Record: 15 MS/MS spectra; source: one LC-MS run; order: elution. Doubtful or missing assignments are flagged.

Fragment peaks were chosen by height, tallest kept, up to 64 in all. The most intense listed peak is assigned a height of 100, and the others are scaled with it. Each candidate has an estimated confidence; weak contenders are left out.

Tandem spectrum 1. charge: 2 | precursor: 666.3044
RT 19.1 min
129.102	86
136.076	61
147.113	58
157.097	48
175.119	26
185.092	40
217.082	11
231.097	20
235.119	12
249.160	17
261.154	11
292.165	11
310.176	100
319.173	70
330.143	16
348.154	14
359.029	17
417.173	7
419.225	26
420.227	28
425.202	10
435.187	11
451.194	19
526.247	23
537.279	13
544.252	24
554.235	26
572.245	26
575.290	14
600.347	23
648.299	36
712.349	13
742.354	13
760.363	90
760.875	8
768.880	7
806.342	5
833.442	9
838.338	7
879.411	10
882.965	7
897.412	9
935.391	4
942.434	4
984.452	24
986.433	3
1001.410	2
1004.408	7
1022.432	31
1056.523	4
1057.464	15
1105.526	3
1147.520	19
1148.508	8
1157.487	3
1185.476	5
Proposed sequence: SPYSHPHTDYK
Chance of being right: 99%
Theoretical neutral mass: 1330.5942 Da
Precursor mass error: +0.0 ppm
Fragment ions:
310.18,y2
760.36,y6
129.10,y1-H2O
136.08,Imm-Y
147.11,y1
157.10,a2
185.09,b2
1022.43,b9
572.25,b5
554.24,b5-H2O
984.45,y8
544.25,a5
526.25,y4
451.19,PHTD internal
1147.52,y9
330.14,b3-H2O
348.15,b3
742.35,y6-H2O
235.12,HP internal
217.08,TD internal
435.19,b4
292.17,y2-H2O
425.20,y3
879.41,y7-H2O
897.41,y7
417.17,b4-H2O

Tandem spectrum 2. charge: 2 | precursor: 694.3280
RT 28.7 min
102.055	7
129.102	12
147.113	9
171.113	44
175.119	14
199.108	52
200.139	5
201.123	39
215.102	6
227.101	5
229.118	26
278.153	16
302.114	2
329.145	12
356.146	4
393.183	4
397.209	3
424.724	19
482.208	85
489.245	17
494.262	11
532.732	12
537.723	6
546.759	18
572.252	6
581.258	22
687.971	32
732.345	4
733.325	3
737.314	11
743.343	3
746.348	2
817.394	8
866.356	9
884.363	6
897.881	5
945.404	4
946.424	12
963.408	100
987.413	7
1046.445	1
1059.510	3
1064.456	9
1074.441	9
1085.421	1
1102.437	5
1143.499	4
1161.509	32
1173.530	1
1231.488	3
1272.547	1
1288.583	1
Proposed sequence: VDNLEADHPSYK
Chance of being right: 90%
Theoretical neutral mass: 1386.6416 Da
Precursor mass error: -0.1 ppm
Fragment ions:
129.10,y1-H2O
329.15,b3
946.42,y8
494.26,y4
147.11,y1
102.06,Imm-E
215.10,b2
397.21,y3
1059.51,y9
746.35,y6
1288.58,y11
Further peaks fit a co-eluting peptide: VEPTPEESQDMK/2 at m/z 695.31, with b2 229.12, y2 278.15, y3 393.18, y6 737.31, y7 866.36, y8 963.41, y9 1064.46, y10 1161.51

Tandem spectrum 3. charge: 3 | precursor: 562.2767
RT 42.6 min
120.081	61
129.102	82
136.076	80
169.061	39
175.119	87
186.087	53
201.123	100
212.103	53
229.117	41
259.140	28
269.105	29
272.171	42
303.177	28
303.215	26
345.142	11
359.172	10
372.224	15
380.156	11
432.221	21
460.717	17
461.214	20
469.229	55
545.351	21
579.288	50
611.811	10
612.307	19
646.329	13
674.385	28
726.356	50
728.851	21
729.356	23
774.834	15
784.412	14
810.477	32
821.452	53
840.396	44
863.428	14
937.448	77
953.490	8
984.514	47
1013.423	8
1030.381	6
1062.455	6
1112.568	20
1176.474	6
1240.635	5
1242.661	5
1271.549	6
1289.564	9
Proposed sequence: VESEQQYFEIEKR
Chance of being right: 99%
Theoretical neutral mass: 1683.8104 Da
Precursor mass error: -1.3 ppm
Fragment ions:
201.12,a2
175.12,y1
136.08,Imm-Y
120.08,Imm-F
821.45,y6
984.51,y7
229.12,b2
674.39,y5
303.22,y2
729.36,y11++ iso1
728.85,y11++
1112.57,y8
612.31,y9-NH3++
345.14,SEQ internal
611.81,y9-H2O++
1240.64,y9
Further peaks fit a co-eluting peptide: ANPNFFEQR/2 at m/z 561.77, with b2 186.09, y2 303.18, y3 432.22, y4 579.29, y5 726.36, y6 840.40, y7 937.45

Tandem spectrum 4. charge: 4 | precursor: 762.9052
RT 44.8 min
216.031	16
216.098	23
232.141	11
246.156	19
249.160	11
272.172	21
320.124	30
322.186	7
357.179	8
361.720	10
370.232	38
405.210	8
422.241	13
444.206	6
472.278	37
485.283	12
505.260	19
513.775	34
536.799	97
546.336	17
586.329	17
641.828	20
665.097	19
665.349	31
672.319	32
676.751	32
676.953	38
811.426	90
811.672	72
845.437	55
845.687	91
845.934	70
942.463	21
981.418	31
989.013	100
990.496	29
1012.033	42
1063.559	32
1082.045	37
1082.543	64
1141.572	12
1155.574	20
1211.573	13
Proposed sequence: KNVRDEAGRPVQTPAEIDEGFPLTRPR
Chance of being right: 60%
Lower-ranked matches: another sequence or form, 40%
Fragment ions:
989.01,b18++
536.80,y9++
1082.54,b20++ iso1
1012.03,y18++
370.23,y6++
472.28,y8++
1082.05,b20++
513.78,b9++
272.17,y2
1155.57,b21++
505.26,b9-NH3++
361.72,y6-NH3++

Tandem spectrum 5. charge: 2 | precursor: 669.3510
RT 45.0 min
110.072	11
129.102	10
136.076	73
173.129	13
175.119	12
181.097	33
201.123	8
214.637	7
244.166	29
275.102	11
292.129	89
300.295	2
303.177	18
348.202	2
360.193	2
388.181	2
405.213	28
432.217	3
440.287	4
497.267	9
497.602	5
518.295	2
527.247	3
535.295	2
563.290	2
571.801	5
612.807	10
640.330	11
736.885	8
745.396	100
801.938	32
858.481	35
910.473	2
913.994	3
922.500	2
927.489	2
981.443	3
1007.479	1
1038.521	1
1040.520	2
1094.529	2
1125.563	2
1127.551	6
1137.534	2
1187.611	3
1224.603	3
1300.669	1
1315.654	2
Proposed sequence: IPSDNLEEPVPK
Chance of being right: 90%
Theoretical neutral mass: 1336.6874 Da
Precursor mass error: +0.0 ppm
Fragment ions:
244.17,y2
640.33,b6
129.10,y1-H2O
612.81,y11++
1127.55,y10
440.29,y4
527.25,b5
1224.60,y11
1040.52,y9
1094.53,b10

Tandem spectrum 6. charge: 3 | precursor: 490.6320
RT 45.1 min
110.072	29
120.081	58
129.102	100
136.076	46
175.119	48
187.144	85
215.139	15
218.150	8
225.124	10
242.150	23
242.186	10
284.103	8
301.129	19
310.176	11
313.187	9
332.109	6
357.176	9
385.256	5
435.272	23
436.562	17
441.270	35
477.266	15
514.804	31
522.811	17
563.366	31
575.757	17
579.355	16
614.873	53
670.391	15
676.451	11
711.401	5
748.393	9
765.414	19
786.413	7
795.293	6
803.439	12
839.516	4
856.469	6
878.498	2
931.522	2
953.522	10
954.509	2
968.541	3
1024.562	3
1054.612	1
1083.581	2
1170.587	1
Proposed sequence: LQAILKPMMLRR
Chance of being right: 99%
Theoretical neutral mass: 1468.8734 Da
Precursor mass error: +0.5 ppm
Fragment ions:
614.87,y10++
175.12,y1
242.15,b2
522.81,y8++
579.36,y9++
670.39,y11-NH3++
803.44,y6
225.12,b2-NH3
313.19,b3
786.41,y6-NH3

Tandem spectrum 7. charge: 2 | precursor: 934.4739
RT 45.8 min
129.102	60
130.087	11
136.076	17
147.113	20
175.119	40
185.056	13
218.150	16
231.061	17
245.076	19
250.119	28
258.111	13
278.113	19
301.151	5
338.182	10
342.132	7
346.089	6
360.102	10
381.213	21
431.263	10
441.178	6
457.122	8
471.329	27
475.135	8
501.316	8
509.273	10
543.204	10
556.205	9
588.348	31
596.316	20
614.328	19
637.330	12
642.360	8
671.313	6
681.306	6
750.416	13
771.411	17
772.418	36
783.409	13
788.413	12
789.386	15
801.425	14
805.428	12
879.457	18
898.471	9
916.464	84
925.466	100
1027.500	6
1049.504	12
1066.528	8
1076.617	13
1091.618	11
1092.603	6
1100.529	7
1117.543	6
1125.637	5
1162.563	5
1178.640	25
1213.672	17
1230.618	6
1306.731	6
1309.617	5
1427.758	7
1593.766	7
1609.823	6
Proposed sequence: NYYDVHKELFQGVQK
Chance of being right: 98%
Theoretical neutral mass: 1866.9264 Da
Precursor mass error: +3.6 ppm
Fragment ions:
925.47,parent-H2O++
129.10,y1-H2O
250.12,a2
147.11,y1
278.11,b2
1213.67,y10
136.08,Imm-Y
1076.62,y9
130.09,y1-NH3
431.26,y4
556.21,b4
1427.76,y12
1593.77,b13
441.18,b3
1162.56,b9
1309.62,b10
Further peaks fit a co-eluting peptide: QETSDKSVIELQQYAK/2 at m/z 933.98, with y2 218.15, b2 258.11, y3 381.21, y4 509.27, y5 637.33, y6 750.42, y7 879.46, y9 1091.62, b10 1117.54, y10 1178.64, b11 1230.62, y11 1306.73

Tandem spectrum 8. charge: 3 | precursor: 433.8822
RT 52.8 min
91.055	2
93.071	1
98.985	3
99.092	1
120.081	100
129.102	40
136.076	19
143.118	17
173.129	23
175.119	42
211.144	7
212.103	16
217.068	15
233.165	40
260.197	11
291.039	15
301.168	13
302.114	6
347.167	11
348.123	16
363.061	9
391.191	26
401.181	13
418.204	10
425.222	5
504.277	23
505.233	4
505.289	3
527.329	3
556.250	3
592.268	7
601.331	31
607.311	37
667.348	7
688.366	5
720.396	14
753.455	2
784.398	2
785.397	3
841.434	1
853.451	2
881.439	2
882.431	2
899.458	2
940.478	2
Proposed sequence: VWDPNSPLTDR
Chance of being right: 99%
Theoretical neutral mass: 1298.6255 Da
Precursor mass error: -0.6 ppm
Fragment ions:
175.12,y1
601.33,y5
391.19,y3
504.28,y4
401.18,b3
301.17,y5++
592.27,y10-NH3++
688.37,y6
882.43,y8-NH3
784.40,y7-H2O
881.44,y8-H2O
899.46,y8

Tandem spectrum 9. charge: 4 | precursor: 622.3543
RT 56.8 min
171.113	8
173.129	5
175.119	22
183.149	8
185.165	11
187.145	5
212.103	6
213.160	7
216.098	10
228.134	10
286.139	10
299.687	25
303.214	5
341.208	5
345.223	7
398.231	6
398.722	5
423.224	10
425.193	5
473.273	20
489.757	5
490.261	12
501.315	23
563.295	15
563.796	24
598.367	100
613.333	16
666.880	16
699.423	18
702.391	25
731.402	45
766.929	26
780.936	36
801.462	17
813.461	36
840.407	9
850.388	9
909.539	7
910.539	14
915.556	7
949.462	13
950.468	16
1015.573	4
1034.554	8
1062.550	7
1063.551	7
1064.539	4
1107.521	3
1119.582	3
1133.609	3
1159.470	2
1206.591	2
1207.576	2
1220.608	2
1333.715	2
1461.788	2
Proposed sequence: KLLSKEPNPPIDEVINTPGVVAR
Chance of being right: 90%
Theoretical neutral mass: 2485.3904 Da
Precursor mass error: -0.9 ppm
Fragment ions:
598.37,y6
731.40,b13++
813.46,y8
780.94,b14++
299.69,y6++
501.32,y5
175.12,y1
666.88,b12++
910.54,b8
185.17,VI-CO internal
423.22,PPID internal
228.13,IN internal
216.10,NT internal
171.11,VA internal
345.22,y3
213.16,VI internal
212.10,PN internal
398.23,y8-H2O++
341.21,y7-H2O++
398.72,y8-NH3++
1461.79,b13

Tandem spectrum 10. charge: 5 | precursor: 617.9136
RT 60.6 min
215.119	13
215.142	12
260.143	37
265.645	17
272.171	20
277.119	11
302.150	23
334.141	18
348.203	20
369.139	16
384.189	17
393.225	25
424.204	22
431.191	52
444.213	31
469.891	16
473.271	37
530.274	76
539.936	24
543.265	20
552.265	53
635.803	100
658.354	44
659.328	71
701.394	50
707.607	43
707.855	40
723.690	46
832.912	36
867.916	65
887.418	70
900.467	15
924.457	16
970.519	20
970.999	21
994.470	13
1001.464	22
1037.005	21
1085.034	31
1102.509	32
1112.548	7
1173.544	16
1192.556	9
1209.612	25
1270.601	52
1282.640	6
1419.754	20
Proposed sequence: MKPGFEVKPPELDPLHPATNPMEHFAR
Chance of being right: 90%
Theoretical neutral mass: 3084.5314 Da
Precursor mass error: +0.1 ppm
Fragment ions:
635.80,y11++
659.33,y5
887.42,y7
552.27,PPELD internal
1270.60,y11
431.19,PGFE internal
723.69,y19+++
658.35,PGFEVK internal
260.14,b2
1102.51,y9
444.21,y7++
1085.03,y19++
393.23,y3
539.94,y14+++
302.15,PGF internal
1001.46,y8
424.20,y11+++
348.20,PLH internal
334.14,GFE internal
384.19,PATN internal
265.65,y4++
469.89,y12+++
1173.54,y10
900.47,b8-NH3
277.12,FE internal

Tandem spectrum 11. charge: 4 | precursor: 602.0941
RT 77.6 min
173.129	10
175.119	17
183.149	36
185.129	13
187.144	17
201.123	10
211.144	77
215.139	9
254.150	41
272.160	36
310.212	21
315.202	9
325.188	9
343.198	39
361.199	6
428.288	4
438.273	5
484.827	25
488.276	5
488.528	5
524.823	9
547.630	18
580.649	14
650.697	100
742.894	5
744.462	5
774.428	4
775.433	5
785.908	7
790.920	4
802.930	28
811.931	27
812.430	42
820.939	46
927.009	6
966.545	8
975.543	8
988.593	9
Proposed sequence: ASLAIPLVPESEDDRRLAALLR
Chance of being right: 90%
Theoretical neutral mass: 2404.3438 Da
Precursor mass error: +1.4 ppm
Fragment ions:
650.70,y17+++
211.14,IP internal
820.94,y14++
812.43,y14-NH3++
254.15,b3-H2O
343.20,b4
183.15,IP-CO internal
272.16,b3
811.93,y14-H2O++
484.83,y8++
310.21,PLV internal
547.63,y14+++
175.12,y1
580.65,y15+++
185.13,LA internal
201.12,SL internal
173.13,SL-CO internal
315.20,a4
325.19,b4-H2O
975.54,y17++
966.55,y17-H2O++
927.01,y16++
438.27,b5-H2O

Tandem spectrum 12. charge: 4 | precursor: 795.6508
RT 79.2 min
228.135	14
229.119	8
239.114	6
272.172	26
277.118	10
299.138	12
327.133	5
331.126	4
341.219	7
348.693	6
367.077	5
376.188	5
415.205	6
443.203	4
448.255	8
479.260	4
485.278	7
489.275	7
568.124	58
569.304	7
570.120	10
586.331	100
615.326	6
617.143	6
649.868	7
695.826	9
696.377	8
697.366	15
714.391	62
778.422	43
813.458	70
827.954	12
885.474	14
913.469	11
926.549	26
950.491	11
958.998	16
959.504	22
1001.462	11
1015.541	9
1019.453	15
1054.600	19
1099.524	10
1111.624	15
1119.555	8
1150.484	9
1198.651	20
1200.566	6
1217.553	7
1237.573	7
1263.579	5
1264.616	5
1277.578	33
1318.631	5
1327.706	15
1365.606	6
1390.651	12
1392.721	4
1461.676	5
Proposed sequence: SFAHFDVQSMLFDLNEAAANRVSVAQRR
Chance of being right: 90%
Theoretical neutral mass: 3178.5730 Da
Precursor mass error: +0.3 ppm
Fragment ions:
714.39,y13++
959.50,y17++ iso1
959.00,y17++
1019.45,b9
885.47,y16++
827.95,y15++
950.49,y17-NH3++
1015.54,y18++
1150.48,b10
649.87,y12++
415.21,a4
1263.58,b11
443.20,b4

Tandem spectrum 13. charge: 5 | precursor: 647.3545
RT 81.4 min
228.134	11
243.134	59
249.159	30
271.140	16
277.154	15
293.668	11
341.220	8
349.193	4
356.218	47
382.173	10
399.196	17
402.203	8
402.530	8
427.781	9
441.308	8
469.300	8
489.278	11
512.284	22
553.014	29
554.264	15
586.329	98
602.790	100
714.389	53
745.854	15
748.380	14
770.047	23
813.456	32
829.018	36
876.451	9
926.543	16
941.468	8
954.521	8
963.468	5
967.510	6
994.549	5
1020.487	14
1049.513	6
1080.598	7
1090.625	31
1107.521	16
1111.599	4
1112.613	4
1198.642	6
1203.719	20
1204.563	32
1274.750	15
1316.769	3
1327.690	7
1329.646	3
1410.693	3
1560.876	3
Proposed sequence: LELLPDTLLRPSPLLATGQPSGSEDLTKDR
Chance of being right: 90%
Theoretical neutral mass: 3231.7351 Da
Precursor mass error: +0.3 ppm
Fragment ions:
602.79,y11++
243.13,b2
356.22,b3
1204.56,y11
1107.52,y10
554.26,y10++
745.85,y14++
1020.49,y9
876.45,y7
469.30,b4
441.31,a4
963.47,y8

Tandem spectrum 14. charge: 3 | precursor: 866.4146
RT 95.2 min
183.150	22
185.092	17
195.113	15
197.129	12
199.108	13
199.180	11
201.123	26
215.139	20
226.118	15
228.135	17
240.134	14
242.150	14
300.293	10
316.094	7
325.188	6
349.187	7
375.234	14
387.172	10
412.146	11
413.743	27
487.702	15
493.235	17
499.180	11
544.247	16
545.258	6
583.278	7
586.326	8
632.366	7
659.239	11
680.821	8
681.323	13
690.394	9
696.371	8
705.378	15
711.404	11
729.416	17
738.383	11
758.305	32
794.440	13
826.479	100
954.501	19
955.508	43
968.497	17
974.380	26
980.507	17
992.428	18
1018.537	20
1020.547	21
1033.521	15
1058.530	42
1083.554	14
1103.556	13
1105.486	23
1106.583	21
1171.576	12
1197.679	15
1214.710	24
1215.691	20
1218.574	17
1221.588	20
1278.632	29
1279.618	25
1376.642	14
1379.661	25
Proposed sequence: HGGEDYVFSLLTGYCEPPTGVSLR
Chance of being right: 99%
Theoretical neutral mass: 2596.2268 Da
Precursor mass error: -1.9 ppm
Fragment ions:
826.48,y8
955.51,y9
1058.53,y10
758.31,b7
1278.63,y12
413.74,y8++
201.12,SL internal
1379.66,y13
1105.49,b10
215.14,LT internal
1221.59,y11
992.43,b9
1218.57,b11
729.42,y7
544.25,b10-H2O++
487.70,b9-H2O++
195.11,PP internal
1376.64,b13
375.23,y3
681.32,y13-H2O++
199.11,PT internal
197.13,LT-H2O internal
659.24,b6
711.40,y7-H2O
632.37,y6

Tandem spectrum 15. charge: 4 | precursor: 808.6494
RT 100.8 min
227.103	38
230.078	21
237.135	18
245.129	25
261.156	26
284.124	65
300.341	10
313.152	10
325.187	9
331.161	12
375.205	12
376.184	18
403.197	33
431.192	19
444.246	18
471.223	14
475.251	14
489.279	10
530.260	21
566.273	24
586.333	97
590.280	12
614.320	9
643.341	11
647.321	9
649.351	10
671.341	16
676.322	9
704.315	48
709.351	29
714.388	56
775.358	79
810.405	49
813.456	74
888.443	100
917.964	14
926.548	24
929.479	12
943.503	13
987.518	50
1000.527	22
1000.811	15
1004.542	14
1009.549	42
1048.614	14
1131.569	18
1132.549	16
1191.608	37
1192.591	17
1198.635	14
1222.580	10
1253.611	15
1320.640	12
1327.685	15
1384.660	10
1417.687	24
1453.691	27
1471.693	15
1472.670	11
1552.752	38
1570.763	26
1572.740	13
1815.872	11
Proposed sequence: TTQLIEMLHADMSVPFPEGFVIANDVDNK
Chance of being right: 99%
Theoretical neutral mass: 3230.5628 Da
Precursor mass error: +1.8 ppm
Fragment ions:
888.44,y8
775.36,y7
284.12,PEG internal
987.52,y9
704.32,y6
1552.75,b14-H2O
1191.61,y11
709.35,y13++
1453.69,b13-H2O
261.16,y2
1570.76,b14
1417.69,y13
530.26,PEGFV internal
431.19,FPEG internal
376.18,y3
444.25,b4
1471.69,b13
1253.61,b11
475.25,y4
471.22,PFPE internal
331.16,b3
590.28,y5
1320.64,y12
643.34,PEGFVI internal
313.15,b3-H2O
1384.66,b12

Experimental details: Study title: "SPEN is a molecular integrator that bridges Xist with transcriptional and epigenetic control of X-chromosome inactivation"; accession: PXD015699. Sample from Mus musculus. The study asks how the Xist-binding protein SPEN mediates gene silencing during X-chromosome loss of activity in mouse embryos and embryonic stem cells. Proteomics after GFP-trap pull-down from nuclear extracts was used to identify protein partners of SPEN's SPOC domain. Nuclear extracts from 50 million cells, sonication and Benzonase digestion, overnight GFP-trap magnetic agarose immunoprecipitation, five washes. Peptides were produced with trypsin as the protease. The fragmentation method was HCD, and the measurements were made on Q Exactive HF-X.